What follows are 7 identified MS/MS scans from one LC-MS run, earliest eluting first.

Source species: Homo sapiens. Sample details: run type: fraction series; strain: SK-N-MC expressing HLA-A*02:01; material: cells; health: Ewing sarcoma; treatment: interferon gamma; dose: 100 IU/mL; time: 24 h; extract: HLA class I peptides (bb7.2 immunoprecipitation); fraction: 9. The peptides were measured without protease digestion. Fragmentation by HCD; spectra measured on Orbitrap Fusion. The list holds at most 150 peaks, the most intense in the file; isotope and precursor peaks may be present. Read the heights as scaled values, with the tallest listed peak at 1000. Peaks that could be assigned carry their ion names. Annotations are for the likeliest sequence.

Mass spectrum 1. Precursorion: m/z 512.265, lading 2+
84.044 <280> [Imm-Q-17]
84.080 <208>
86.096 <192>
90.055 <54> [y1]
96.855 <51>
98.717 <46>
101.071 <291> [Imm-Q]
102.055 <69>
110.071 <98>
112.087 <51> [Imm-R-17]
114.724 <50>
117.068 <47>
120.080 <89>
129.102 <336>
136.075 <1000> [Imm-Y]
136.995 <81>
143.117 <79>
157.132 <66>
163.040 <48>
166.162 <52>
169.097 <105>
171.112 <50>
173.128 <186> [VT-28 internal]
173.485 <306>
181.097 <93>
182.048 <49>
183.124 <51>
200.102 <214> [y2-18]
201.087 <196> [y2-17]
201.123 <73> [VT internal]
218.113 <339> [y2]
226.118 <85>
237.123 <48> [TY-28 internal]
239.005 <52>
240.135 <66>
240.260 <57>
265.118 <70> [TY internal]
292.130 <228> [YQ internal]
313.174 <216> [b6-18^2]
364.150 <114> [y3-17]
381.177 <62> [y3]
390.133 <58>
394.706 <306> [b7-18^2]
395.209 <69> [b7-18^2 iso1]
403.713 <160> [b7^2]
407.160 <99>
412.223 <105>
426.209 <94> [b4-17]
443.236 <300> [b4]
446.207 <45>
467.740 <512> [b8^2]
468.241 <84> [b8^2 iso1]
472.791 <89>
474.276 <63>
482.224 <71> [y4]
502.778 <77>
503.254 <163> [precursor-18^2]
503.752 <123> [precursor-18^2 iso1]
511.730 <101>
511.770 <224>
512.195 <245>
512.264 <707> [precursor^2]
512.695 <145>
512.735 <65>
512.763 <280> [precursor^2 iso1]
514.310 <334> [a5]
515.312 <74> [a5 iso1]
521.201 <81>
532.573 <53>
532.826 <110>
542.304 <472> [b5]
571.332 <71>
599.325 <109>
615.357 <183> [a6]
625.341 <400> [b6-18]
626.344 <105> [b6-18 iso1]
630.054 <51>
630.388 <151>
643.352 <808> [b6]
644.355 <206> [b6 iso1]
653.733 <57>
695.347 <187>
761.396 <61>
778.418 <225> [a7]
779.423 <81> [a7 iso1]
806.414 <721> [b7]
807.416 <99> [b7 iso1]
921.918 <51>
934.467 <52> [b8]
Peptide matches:
1. RATNVTYQA (95%)
Backbone bonds with an ion: 5 of 8; Stretches of unproven order: R1-N4

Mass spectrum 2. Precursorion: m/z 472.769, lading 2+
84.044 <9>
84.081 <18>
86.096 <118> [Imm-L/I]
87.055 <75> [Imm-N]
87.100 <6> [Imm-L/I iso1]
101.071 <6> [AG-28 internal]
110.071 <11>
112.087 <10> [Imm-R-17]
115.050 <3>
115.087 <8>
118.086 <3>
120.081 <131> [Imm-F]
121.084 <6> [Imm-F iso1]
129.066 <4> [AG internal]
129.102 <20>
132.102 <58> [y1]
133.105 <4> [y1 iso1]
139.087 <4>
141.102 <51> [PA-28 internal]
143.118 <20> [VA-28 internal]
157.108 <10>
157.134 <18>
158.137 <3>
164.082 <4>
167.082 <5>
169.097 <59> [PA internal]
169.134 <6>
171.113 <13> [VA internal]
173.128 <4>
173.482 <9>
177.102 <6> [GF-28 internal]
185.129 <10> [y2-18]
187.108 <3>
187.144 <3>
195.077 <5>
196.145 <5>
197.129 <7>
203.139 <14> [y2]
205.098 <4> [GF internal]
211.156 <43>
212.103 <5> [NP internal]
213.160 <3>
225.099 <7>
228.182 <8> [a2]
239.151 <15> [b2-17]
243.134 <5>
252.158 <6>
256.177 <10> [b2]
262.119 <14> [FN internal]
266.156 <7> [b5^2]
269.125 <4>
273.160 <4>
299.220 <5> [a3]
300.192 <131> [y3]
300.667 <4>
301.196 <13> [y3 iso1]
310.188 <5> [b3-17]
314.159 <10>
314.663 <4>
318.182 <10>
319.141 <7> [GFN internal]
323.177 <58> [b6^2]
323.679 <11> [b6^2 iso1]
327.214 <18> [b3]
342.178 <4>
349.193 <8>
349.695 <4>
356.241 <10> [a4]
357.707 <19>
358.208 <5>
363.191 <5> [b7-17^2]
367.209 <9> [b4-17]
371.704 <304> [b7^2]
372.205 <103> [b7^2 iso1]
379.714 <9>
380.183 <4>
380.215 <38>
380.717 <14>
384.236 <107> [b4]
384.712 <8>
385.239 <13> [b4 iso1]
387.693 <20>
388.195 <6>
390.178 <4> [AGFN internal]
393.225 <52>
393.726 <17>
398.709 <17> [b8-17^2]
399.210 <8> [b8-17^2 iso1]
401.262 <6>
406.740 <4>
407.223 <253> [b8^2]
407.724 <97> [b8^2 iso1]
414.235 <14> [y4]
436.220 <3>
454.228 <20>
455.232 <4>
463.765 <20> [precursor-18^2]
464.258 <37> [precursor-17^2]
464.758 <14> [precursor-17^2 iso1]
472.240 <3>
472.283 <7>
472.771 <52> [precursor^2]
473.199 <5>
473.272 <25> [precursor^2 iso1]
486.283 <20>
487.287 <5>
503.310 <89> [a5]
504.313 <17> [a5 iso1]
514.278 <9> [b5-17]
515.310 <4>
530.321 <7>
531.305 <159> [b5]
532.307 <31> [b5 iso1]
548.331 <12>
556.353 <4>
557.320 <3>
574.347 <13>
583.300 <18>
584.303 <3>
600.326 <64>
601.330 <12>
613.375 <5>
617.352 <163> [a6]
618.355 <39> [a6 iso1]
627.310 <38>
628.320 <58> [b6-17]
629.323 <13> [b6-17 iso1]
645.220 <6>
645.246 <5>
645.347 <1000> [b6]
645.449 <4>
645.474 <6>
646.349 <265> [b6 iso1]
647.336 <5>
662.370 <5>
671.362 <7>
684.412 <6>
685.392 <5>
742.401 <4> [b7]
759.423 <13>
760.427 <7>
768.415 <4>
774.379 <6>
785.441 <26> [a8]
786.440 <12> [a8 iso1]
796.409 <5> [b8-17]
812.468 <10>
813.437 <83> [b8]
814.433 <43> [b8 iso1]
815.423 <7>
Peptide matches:
1. RVAGFNPAL (99%)
Backbone bonds with an ion: 7 of 8; Stretches of unproven order: R1-V2

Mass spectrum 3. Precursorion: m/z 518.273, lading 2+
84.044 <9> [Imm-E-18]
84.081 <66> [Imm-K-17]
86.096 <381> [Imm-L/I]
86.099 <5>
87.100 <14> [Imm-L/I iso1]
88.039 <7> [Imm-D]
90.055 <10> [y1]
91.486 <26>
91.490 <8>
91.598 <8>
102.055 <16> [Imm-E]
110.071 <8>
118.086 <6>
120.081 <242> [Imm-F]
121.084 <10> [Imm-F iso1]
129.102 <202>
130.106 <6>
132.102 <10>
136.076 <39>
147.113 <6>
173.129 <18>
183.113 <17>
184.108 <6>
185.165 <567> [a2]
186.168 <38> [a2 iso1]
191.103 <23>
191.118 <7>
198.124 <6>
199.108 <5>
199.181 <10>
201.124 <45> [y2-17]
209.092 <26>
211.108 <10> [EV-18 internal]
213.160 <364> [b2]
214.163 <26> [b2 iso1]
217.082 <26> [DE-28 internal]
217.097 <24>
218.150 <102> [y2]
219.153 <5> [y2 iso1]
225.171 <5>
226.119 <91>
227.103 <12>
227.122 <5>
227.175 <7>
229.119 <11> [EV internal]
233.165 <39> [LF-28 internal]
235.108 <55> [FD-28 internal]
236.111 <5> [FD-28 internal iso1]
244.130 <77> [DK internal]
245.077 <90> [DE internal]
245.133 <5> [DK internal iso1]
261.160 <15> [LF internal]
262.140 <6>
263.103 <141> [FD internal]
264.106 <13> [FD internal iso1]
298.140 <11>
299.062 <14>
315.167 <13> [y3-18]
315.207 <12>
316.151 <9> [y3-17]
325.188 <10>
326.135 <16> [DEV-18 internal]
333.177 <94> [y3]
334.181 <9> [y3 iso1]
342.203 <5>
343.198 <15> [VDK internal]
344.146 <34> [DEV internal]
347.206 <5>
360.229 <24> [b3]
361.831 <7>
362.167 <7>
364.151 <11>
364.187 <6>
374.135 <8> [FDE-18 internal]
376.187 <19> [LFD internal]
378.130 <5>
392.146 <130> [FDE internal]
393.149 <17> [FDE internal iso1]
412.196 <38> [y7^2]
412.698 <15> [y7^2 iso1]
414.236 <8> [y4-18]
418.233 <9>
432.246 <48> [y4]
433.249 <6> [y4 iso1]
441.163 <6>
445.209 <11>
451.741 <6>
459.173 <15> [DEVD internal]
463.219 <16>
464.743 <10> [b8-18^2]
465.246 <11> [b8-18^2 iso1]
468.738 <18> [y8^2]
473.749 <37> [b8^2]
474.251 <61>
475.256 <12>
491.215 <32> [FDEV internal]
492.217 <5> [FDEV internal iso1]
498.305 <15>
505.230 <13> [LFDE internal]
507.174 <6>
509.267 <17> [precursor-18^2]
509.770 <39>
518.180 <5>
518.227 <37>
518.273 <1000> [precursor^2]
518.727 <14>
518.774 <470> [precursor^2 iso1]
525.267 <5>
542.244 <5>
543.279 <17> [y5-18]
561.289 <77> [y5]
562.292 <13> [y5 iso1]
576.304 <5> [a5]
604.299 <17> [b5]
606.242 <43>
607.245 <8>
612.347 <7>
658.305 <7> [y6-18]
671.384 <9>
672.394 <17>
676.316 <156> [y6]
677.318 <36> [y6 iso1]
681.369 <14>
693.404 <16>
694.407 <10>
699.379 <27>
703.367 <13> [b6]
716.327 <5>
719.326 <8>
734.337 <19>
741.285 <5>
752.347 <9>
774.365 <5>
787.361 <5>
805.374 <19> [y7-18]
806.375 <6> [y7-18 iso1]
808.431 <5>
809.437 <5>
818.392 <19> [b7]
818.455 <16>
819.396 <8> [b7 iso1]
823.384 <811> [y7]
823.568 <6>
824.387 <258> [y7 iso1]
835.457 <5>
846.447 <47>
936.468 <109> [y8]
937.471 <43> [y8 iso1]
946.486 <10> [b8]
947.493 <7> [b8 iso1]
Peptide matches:
1. VLFDEVDKA (99%)
Backbone bonds with an ion: 8 of 8; Stretches of unproven order: none

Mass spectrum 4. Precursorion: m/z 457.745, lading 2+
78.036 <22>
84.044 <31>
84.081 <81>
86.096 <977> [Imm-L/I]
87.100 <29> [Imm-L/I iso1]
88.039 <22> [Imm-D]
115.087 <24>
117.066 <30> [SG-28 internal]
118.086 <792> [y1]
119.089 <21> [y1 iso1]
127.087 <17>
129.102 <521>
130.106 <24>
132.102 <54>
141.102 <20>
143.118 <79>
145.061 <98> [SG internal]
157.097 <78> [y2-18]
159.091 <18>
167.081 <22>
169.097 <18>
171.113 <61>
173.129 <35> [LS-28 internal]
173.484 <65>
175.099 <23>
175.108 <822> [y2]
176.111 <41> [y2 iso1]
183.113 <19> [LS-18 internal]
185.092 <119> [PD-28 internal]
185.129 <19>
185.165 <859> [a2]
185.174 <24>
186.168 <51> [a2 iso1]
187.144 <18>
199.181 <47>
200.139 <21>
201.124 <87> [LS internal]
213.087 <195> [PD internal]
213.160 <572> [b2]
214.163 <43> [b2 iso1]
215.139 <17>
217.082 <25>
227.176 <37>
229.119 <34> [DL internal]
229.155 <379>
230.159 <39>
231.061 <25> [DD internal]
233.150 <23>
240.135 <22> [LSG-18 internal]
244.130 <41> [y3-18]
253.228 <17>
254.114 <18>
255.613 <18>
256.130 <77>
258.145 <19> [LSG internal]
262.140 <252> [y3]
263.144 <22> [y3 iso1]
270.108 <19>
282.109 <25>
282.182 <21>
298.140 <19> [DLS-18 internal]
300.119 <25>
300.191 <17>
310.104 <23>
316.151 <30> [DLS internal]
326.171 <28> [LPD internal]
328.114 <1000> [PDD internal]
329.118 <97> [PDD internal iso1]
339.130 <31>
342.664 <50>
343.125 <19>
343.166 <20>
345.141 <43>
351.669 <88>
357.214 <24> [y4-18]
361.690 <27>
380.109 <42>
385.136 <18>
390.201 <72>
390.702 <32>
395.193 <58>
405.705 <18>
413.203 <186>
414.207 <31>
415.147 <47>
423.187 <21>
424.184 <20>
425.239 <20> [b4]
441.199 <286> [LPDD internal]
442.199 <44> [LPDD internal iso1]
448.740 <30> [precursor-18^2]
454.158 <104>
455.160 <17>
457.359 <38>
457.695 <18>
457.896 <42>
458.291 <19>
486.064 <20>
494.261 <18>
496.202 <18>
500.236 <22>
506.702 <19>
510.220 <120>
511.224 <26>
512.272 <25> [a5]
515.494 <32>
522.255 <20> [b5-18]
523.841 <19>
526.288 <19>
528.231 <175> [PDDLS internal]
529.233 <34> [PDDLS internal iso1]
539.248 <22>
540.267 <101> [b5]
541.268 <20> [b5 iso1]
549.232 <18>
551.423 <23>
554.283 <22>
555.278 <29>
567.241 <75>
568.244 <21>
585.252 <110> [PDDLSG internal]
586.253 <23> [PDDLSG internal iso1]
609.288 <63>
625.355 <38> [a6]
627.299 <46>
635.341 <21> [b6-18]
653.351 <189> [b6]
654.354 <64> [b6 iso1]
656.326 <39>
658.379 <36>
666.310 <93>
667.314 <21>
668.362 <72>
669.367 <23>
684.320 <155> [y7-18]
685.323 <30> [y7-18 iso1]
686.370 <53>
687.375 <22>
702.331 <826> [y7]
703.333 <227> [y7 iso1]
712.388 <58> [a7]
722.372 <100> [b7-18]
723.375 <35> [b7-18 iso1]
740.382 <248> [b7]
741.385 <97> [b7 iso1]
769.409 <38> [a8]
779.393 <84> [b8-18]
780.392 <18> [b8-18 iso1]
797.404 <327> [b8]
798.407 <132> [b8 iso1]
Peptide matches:
1. VLPDDLSGV (99%)
Backbone bonds with an ion: 6 of 8; Stretches of unproven order: V1-L2, P3-D4

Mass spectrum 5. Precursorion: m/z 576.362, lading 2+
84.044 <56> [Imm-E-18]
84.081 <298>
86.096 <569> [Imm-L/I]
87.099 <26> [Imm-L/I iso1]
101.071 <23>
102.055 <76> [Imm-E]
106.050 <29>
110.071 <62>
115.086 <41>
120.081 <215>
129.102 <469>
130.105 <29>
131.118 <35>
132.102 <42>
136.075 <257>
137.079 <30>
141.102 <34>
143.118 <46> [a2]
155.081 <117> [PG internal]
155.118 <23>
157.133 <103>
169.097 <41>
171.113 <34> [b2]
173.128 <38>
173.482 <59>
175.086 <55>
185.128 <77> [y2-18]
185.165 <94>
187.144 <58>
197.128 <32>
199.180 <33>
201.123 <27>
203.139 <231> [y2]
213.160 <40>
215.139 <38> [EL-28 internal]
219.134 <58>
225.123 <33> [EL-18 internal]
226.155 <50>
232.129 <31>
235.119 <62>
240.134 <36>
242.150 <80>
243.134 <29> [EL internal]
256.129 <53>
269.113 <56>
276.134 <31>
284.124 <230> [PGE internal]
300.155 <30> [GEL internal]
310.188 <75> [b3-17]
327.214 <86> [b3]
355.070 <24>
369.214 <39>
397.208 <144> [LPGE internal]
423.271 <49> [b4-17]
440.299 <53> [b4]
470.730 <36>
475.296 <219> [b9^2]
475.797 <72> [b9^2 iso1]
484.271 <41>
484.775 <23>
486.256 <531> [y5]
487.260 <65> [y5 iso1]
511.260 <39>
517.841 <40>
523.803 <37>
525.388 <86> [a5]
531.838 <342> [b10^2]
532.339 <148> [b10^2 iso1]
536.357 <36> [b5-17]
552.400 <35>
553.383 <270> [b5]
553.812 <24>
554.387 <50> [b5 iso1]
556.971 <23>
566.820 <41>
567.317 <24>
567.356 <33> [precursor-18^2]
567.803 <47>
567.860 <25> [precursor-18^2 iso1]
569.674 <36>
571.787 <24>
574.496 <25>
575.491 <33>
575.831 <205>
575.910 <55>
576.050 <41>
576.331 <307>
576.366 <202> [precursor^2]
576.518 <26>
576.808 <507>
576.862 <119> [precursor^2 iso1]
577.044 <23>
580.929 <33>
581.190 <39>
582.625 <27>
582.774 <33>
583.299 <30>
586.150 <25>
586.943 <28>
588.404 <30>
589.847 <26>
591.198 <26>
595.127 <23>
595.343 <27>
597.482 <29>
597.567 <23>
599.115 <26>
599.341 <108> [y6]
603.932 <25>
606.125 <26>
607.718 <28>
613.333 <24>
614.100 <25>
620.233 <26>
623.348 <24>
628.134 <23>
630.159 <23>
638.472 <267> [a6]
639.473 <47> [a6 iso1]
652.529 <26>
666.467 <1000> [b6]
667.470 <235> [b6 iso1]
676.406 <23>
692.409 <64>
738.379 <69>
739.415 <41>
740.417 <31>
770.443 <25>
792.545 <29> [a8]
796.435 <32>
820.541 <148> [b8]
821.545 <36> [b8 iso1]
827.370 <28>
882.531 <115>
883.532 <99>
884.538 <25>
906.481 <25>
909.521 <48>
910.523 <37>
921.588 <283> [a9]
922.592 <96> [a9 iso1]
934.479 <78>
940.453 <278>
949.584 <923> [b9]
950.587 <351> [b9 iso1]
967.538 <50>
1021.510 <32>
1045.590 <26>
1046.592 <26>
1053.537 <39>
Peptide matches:
1. AVRLLLPGELA (99%)
Backbone bonds with an ion: 8 of 10; Stretches of unproven order: A1-V2, P7-G8

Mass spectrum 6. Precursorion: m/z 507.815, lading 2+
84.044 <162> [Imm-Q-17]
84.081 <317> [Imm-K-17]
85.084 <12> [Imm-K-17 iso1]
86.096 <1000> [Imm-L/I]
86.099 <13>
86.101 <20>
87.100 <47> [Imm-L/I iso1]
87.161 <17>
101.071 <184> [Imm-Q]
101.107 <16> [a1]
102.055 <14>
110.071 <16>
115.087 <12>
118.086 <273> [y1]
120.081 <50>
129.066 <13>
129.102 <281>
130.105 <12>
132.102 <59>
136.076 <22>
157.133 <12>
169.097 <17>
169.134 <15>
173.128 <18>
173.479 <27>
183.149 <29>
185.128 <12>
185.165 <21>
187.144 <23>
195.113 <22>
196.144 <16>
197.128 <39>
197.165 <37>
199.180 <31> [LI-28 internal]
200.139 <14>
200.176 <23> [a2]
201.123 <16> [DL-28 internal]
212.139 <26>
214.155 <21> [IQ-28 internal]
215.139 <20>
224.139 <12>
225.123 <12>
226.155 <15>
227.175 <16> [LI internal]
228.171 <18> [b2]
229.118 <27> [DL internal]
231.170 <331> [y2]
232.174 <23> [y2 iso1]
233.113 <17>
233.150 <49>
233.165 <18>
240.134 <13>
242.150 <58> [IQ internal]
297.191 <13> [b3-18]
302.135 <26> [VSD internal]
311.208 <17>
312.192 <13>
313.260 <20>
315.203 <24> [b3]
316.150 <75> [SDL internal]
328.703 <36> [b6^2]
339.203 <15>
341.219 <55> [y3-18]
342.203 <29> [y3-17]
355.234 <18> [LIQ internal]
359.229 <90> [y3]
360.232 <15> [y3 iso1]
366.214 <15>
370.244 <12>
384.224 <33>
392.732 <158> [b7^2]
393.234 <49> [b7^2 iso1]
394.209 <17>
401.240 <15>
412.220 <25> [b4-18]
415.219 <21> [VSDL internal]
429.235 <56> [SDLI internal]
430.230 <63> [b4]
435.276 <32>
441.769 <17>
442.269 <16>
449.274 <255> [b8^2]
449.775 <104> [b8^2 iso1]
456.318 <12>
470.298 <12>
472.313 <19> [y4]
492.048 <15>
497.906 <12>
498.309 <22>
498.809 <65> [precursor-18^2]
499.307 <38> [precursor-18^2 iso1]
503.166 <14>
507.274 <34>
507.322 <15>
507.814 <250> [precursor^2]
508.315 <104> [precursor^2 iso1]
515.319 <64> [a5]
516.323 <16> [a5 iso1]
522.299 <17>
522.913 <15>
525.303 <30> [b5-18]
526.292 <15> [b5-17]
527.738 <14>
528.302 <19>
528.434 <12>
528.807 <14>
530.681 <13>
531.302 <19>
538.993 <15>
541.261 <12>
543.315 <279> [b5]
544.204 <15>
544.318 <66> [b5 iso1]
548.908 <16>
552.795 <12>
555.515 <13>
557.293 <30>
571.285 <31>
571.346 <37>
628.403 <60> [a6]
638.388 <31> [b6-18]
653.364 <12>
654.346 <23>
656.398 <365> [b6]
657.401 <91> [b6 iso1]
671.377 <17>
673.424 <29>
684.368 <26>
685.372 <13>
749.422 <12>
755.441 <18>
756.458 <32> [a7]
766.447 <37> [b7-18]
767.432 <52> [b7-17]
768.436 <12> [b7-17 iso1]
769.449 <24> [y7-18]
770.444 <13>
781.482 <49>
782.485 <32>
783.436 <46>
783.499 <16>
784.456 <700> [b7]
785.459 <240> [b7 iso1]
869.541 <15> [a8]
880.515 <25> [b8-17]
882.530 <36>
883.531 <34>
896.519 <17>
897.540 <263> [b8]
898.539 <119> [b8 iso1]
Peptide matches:
1. KVSDLIQLV (99%)
Backbone bonds with an ion: 7 of 8; Stretches of unproven order: K1-V2
Likely co-fragmented peptide: KTILDPLTL, charge 2, m/z 507.32; its peaks: y1 = 132.102; y2 = 233.150; b4 = 456.318; b5 = 571.346; b7 = 781.482; b8 = 882.530

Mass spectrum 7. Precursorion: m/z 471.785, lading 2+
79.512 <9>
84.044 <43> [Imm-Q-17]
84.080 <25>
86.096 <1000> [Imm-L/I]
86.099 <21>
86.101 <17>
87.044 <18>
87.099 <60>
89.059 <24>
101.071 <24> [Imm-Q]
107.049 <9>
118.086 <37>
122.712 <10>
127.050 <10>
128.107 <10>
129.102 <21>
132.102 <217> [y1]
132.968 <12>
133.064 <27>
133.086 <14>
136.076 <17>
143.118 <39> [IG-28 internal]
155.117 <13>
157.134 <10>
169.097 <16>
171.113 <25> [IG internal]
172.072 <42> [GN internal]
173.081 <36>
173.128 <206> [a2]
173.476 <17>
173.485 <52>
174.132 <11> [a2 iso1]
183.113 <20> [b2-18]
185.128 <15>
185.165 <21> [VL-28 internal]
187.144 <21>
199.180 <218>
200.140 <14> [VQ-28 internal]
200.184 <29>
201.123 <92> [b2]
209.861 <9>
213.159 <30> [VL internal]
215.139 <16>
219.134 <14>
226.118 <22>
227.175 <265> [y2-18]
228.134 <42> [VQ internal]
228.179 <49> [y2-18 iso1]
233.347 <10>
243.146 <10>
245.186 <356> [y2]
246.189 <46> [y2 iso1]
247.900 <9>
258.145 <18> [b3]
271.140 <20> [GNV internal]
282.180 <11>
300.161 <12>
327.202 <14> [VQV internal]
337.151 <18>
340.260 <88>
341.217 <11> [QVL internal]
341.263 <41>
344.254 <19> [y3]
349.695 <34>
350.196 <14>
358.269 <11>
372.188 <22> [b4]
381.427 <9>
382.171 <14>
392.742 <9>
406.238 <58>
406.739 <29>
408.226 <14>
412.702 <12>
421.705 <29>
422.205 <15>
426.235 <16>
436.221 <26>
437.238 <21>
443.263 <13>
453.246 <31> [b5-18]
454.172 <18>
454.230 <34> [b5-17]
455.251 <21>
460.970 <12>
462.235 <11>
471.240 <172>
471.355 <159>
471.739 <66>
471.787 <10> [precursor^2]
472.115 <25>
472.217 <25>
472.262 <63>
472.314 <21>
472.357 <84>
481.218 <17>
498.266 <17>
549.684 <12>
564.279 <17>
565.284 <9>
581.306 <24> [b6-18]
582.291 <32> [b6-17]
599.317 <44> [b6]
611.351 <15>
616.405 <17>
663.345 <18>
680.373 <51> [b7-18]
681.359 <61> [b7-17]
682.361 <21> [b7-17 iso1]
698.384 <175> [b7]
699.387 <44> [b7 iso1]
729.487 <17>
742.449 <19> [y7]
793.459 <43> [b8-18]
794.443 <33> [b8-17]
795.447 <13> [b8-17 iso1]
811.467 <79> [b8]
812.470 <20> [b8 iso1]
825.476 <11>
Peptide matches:
1. SIGNVQVLL (95%)
Backbone bonds with an ion: 6 of 8; Stretches of unproven order: S1-I2, V5-Q6